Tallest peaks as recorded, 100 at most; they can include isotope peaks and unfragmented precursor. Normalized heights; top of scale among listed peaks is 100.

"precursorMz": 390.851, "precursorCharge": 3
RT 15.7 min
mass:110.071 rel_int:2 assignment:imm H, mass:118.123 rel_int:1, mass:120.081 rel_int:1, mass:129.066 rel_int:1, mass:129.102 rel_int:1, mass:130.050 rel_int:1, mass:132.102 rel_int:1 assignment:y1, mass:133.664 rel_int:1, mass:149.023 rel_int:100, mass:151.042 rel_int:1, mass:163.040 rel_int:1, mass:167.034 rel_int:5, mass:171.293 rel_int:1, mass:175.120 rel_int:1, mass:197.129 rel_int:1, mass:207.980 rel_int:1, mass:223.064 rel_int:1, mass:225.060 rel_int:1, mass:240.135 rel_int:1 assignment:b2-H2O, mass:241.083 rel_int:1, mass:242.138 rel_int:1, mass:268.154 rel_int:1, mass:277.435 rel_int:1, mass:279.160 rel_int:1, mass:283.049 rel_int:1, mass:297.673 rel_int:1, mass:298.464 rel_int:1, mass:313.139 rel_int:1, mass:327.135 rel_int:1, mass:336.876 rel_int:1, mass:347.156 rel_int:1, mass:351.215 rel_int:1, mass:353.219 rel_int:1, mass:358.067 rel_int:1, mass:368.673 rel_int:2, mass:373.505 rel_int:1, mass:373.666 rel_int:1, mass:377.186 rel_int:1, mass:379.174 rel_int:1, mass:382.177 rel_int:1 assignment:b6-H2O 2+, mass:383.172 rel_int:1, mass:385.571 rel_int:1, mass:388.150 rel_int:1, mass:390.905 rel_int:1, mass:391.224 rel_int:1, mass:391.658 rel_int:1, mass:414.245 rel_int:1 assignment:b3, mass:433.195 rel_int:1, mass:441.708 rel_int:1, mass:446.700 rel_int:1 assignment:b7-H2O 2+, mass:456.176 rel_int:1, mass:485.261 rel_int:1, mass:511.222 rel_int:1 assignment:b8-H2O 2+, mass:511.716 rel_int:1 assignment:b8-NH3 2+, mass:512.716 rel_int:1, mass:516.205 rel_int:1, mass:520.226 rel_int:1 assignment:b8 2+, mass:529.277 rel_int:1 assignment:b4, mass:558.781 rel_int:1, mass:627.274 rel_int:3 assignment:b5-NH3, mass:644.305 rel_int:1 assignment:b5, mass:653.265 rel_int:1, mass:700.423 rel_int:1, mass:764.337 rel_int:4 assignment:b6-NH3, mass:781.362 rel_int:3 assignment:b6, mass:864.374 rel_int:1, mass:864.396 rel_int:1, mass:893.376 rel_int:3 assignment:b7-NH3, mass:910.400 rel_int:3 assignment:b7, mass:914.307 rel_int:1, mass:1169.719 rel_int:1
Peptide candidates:
  KERDDHEEL [90%]
Modified residues: none; Formula: C47H75N15O20; Intensity explained: 16%; Bonds covered: 6 of 8; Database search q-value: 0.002; Neutral mass: 1169.531 Da; Residues the ladder does not order: K1-R3

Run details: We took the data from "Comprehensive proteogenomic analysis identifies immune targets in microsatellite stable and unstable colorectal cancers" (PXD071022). Species: Homo sapiens. Sample conditions: material: primary tumor tissue (large intestine); clinical group: colorectal adenocarcinoma; extract: HLA class I peptides (W6/32 immunoprecipitation). Note that the peptides were measured with no protease digestion. Source instrument: Orbitrap Ascend.